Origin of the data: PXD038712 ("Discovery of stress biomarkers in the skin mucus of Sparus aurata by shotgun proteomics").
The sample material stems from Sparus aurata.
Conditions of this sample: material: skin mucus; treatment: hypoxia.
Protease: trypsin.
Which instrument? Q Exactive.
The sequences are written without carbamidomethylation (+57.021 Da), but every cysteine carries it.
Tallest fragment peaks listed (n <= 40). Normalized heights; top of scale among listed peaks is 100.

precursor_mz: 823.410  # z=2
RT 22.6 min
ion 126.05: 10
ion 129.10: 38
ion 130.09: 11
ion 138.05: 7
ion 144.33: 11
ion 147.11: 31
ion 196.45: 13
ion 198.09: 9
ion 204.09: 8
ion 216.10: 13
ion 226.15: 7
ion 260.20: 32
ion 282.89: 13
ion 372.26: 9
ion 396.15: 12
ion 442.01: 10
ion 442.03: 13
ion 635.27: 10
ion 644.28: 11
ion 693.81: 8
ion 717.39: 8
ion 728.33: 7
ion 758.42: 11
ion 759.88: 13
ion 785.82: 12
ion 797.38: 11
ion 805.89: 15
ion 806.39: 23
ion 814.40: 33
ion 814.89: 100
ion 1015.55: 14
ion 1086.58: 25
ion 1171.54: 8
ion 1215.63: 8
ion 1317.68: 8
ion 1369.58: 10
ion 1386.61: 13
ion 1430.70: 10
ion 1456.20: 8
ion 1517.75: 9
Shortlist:
- QSNTEANQREEVLK 99%
Mods: none; Formula: C66H112N22O27; Monoisotopic mass: 1644.8067 Da; Bonds covered: 8 of 13; Protein: Programmed cell death 6-interacting protein (pdcd6ip, A0A671U1Q6); Taxon: Sparus aurata; Stretches of unproven order: N3-T4, N7-E11
Marked peaks:
y1-18: 129.10
y1-17: 130.09
y1: 147.11
b2-18: 198.09
b2: 216.10
y2: 260.20
b11-18^2: 635.27
b11^2: 644.28
b12^2: 693.81
precursor-18^2: 814.40
precursor-17^2: 814.89
y8: 1015.55
y9: 1086.58
y10: 1215.63
b12-17: 1369.58
b12: 1386.61
y12: 1430.70
y13: 1517.75